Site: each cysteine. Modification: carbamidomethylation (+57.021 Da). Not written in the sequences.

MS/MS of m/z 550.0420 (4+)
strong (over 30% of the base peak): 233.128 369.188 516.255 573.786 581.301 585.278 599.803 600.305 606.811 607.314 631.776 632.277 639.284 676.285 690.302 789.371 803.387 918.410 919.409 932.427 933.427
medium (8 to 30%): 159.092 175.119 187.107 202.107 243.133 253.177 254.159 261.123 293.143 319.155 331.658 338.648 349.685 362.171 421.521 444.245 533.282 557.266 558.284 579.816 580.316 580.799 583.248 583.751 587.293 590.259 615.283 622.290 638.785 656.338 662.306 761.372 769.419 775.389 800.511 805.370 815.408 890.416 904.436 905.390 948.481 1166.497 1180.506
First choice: unidentified

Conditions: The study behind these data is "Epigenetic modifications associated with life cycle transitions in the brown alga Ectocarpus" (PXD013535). Sample from Ectocarpus siliculosus. Sample details: strain: Ec32; material: histones from isolated nuclei; extract: acid-extracted histones, SDS-PAGE gel band, protease digest. The enzyme used for digestion was trypsin. Which instrument and fragmentation? Q Exactive HF-X and HCD.